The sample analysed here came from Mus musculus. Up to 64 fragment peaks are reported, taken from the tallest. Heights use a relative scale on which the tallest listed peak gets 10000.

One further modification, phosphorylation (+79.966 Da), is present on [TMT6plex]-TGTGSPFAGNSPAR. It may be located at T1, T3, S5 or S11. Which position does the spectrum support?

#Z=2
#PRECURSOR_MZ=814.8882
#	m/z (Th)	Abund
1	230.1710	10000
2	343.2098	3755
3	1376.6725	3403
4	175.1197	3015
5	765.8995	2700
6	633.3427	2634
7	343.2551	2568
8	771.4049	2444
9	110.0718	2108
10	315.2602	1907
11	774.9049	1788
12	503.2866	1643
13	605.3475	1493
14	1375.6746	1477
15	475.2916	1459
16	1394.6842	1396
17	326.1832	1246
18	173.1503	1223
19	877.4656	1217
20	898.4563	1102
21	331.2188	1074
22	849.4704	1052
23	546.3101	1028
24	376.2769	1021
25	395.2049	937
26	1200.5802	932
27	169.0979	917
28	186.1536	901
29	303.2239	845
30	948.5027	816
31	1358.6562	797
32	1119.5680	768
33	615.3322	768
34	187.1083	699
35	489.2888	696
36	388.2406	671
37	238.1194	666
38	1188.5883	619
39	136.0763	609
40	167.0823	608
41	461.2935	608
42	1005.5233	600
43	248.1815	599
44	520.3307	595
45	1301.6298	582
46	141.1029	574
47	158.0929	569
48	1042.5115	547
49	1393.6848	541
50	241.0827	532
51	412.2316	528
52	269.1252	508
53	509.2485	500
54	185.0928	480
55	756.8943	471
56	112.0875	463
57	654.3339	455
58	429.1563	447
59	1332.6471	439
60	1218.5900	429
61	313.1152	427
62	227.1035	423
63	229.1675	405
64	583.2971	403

Modification site S11, peptide [TMT6plex]-TGTGSPFAGNS[Phospho]PAR. What is seen for b5 at 633.3427, b7 at 877.4656 and b8 at 948.5027 fits S11 and does not fit S5. b4 at 546.3101, b5 at 633.3427 and b7 at 877.4656: consistent with S11, not with T3. Putting the modification on S11 matches b1 at 331.2188, b5 at 633.3427 and b7 at 877.4656; putting it on T1 does not.

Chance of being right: 0.99
Peak annotations:
mz,ion
230.1710,cleaved tag
343.2098,y3
175.1197,y1
765.8995,prec-H3PO4 2+
633.3427,b5
605.3475,a5
326.1832,y3-NH3
877.4656,b7
898.4563,y9-H3PO4
331.2188,b1
849.4704,a7
546.3101,b4
1200.5802,y13-H3PO4
303.2239,a1
948.5027,b8
1119.5680,b10
615.3322,b5-H2O
489.2888,b3
388.2406,b2
1188.5883,b11-H3PO4
461.2935,a3
1005.5233,b9
158.0929,y1-NH3
1042.5115,y11-H3PO4
412.2316,y4-H3PO4
112.0875,imm. R-NH3
654.3339,y7-H3PO4
583.2971,y6-H3PO4